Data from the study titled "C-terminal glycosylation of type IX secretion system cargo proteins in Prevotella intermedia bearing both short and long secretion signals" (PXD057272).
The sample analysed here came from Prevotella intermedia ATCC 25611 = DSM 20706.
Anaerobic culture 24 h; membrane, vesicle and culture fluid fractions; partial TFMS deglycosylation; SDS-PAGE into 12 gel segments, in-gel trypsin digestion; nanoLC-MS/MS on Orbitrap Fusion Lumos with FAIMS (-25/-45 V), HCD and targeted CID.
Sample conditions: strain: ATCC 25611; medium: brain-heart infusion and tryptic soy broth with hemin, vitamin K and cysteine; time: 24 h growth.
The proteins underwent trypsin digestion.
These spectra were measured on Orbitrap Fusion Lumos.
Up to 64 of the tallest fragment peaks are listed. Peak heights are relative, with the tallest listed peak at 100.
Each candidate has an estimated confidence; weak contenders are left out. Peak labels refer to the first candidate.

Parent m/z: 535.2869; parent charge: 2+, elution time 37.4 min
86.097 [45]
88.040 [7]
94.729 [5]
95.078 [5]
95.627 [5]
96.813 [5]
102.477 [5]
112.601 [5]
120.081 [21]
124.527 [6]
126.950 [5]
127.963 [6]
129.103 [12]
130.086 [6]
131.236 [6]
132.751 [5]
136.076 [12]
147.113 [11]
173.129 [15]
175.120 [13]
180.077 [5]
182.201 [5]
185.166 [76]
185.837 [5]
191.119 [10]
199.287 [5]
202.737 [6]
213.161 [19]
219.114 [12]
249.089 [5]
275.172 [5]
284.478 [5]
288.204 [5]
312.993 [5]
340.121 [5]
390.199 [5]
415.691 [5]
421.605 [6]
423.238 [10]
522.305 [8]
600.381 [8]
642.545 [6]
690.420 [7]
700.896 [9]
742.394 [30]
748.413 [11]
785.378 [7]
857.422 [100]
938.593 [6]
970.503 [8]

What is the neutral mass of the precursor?
M = (m/z − 1.00728) × 2 = 1068.559 Da.

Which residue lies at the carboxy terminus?
Arginine, i.e. R.

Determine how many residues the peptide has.
A total of 9 residues.

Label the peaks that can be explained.
ion	m/z
y1 +R	175.12
y3 +FT	423.24
y4 +V	522.31
y6 +GY	742.39
y7 +D	857.42
y8 +I	970.50
b2 +VI	213.16
a2	185.17
immonium L/I	86.10
immonium D	88.04
immonium F	120.08
immonium Y	136.08

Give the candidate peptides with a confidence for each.
VIDGYVFTR
Confidence: high

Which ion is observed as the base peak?
m/z 857.422 represents y7, namely the last 7 residues (DGYVFTR), charge 1+.

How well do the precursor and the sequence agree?
-1.1 ppm, based on a calculated m/z of 535.2875.